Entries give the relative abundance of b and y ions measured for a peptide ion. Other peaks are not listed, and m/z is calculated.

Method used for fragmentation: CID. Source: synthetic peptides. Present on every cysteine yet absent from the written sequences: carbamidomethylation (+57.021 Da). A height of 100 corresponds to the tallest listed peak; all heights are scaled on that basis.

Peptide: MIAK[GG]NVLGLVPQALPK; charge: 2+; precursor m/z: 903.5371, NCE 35
357.250:6 y3
428.287:5 y4
433.279:1 y8++
471.265:2 b8++
556.345:2 y5
558.307:9 b4
567.866:2 y11++
625.868:3 b11++
653.398:100 y6
672.350:5 b5
689.897:3 b12++
725.416:3 b13++
745.956:12 y13++
752.466:41 y7
771.418:28 b6
781.958:22 b14++
830.484:4 b15++
838.017:8 y15++
865.551:16 y8
884.502:27 b7
922.572:54 y9
941.524:7 b8
1035.656:53 y10
1054.608:22 b9
1134.724:12 y11
1153.676:64 b10
1248.767:20 y12
1250.729:2 b11
1378.787:3 b12
1449.825:9 b13
1561.942:1 y14
1562.909:26 b14

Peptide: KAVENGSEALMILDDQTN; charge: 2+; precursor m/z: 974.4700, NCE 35
299.208:1 b3
362.167:2 y3
428.250:5 b4
477.194:3 y4
542.293:2 b5
565.779:2 b11++
592.221:7 y5
599.315:1 b6
622.321:2 b12++
678.863:2 b13++
686.347:6 b7
705.305:42 y6
736.377:2 b14++
793.890:2 b15++
815.389:16 b8
818.389:36 y7
857.919:7 b16++
886.427:19 b9
908.443:24 b17++
949.430:33 y8
999.511:47 b10
1062.514:10 y9
1130.551:59 b11
1133.551:10 y10
1243.635:100 b12
1262.593:5 y11
1349.625:1 y12
1356.719:39 b13
1406.647:3 y13
1471.746:12 b14
1520.690:5 y14
1586.773:6 b15
1649.732:3 y15
1714.832:4 b16
1748.801:1 y16

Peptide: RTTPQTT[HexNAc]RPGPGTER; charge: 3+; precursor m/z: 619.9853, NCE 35
175.119:3 y1
258.156:2 b2
343.185:2 b6++
357.182:4 y7++
359.204:2 b3
435.233:3 y8++
456.257:2 b4
495.249:1 b7++
559.283:6 y5
573.299:17 b8++
584.315:9 b5
587.297:3 y9++
637.820:2 y10++
650.336:3 b10++
685.363:2 b6
698.863:2 b11++
713.358:29 y7
727.373:7 b12++
750.376:17 y12++
777.897:3 b13++
800.900:18 y13++
842.418:100 b14++
851.424:43 y14++